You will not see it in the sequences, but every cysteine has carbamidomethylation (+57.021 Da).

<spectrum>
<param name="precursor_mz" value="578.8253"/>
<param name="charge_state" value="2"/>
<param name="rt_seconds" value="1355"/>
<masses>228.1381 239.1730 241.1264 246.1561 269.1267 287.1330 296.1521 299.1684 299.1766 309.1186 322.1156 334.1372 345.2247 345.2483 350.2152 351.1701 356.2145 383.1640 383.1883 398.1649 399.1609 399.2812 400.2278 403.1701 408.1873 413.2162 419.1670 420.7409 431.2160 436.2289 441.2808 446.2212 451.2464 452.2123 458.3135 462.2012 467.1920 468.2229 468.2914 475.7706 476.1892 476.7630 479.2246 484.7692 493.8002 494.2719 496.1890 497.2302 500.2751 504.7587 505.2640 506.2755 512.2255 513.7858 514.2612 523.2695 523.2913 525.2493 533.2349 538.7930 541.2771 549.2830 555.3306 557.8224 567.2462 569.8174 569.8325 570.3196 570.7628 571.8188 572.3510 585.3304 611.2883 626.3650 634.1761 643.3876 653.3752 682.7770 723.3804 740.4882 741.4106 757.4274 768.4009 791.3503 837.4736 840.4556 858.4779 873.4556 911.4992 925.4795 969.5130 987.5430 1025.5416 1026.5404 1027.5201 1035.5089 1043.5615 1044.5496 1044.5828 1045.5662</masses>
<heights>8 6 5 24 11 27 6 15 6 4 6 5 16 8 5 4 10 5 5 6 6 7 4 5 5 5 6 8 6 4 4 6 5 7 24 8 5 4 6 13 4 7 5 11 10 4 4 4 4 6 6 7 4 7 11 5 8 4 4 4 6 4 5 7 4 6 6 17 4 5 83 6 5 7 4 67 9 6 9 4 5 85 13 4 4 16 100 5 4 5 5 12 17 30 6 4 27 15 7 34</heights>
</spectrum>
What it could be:
1. IGQTNANLVAR	0.99
Modifications: none
Elemental formula: C48H85N17O16
Bonds covered: 7 of 10
Order not shown by the fragments: G2-Q3, N7-L8, A10-R11
Peak assignments: 858.4779 [y8], 757.4274 [y7], 572.3510 [y5], 643.3876 [y6], 1026.5404 [y10-NH3], 1043.5615 [y10], 287.1330 [int. GQT], 246.1561 [y2], 1025.5416 [y10-H2O], 345.2247 [y3], 299.1684 [b3], 514.2612 [b5], 484.7692 [y9-H2O++], 269.1267 [int. GQT-H2O], 420.7409 [y8-H2O++], 626.3650 [y6-NH3], 569.8174 [prec-H2O++], 413.2162 [int. NANL], 383.1883 [b4-NH3], 969.5130 [y9-NH3], 497.2302 [b5-NH3], 911.4992 [b9], 441.2808 [y4-NH3]

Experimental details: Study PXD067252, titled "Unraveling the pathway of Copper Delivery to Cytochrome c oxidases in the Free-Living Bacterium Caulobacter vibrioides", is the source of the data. Source organism: Caulobacter vibrioides NA1000. Sample details: strain: NA1000; material: whole cells. The protease here was trypsin. Data acquired on timsTOF Pro.